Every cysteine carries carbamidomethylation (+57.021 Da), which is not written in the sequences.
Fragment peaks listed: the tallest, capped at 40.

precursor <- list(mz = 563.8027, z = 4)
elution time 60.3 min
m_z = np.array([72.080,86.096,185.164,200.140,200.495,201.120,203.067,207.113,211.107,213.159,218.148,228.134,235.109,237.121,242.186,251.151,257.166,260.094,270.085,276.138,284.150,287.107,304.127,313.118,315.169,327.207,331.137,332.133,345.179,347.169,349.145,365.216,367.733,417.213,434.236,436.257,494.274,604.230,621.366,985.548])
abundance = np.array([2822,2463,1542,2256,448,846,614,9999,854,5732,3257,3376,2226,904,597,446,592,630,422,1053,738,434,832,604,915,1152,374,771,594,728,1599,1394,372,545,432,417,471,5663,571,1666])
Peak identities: b2 213.159, y2 218.148, immonium V 72.080, immonium L/I 86.096, y2-H2O 200.140, a2 185.164, y3 365.216, b3 327.207, y2-NH3 201.120, int(GAFA) 347.169, y6 621.366, y4 436.257, y7^2 367.733
Candidates, best first:
#1 VLNSFSDGLKNIDDLKGAFAK | 0.90
Modified residues: none
Error: -1.4 ppm
Backbone bonds with an ion: 7 of 20
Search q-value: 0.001

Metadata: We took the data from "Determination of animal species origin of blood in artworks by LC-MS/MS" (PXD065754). Sample details: extract: tryptic peptide digest. Peptides were generated by digestion with trypsin. Analysis was carried out on timsTOF HT.